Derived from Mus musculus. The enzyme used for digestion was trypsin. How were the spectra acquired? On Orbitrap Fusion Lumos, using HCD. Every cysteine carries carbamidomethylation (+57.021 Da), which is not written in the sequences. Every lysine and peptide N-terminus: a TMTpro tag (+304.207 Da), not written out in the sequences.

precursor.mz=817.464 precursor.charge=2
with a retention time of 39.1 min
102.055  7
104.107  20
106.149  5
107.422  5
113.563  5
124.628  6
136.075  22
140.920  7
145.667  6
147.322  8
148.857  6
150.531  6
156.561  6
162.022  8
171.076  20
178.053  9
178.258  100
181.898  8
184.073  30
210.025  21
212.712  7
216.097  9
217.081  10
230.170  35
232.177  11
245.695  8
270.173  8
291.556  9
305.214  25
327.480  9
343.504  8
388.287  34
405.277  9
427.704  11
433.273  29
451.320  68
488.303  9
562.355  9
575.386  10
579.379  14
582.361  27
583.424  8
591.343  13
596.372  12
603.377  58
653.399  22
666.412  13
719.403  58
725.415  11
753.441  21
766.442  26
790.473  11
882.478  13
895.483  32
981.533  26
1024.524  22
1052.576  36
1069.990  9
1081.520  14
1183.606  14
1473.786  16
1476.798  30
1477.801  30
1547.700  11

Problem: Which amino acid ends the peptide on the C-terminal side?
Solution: Lysine, i.e. K.

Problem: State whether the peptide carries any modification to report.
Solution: None to report.

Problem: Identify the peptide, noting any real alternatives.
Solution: QTGQVYAMK, 98%

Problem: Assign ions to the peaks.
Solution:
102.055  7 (?)
104.107  20 (?)
106.149  5 (?)
107.422  5 (?)
113.563  5 (?)
124.628  6 (?)
136.075  22 (immonium Y)
140.920  7 (?)
145.667  6 (?)
147.322  8 (?)
148.857  6 (?)
150.531  6 (?)
156.561  6 (?)
162.022  8 (?)
171.076  20 (?)
178.053  9 (?)
178.258  100 (?)
181.898  8 (?)
184.073  30 (?)
210.025  21 (?)
212.712  7 (?)
216.097  9 (?)
217.081  10 (?)
230.170  35 (?)
232.177  11 (?)
245.695  8 (?)
270.173  8 (?)
291.556  9 (?)
305.214  25 (intact tag)
327.480  9 (?)
343.504  8 (?)
388.287  34 (?)
405.277  9 (a1)
427.704  11 (?)
433.273  29 (b1)
451.320  68 (y1)
488.303  9 (?)
562.355  9 (?)
575.386  10 (?)
579.379  14 (?)
582.361  27 (y2)
583.424  8 (?)
591.343  13 (b3)
596.372  12 (?)
603.377  58 (?)
653.399  22 (y3)
666.412  13 (?)
719.403  58 (b4)
725.415  11 (?)
753.441  21 (?)
766.442  26 (?)
790.473  11 (?)
882.478  13 (?)
895.483  32 (?)
981.533  26 (b6)
1024.524  22 (?)
1052.576  36 (b7)
1069.990  9 (?)
1081.520  14 (?)
1183.606  14 (b8)
1473.786  16 (?)
1476.798  30 (?)
1477.801  30 (?)
1547.700  11 (?)

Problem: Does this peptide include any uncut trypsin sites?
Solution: It has none.

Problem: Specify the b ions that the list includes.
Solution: b1, b3, b4, b6, b7 and b8.

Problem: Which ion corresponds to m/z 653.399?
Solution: Ion y3 is the peak at m/z 653.399: the last 3 residues (AMK), charge 1+.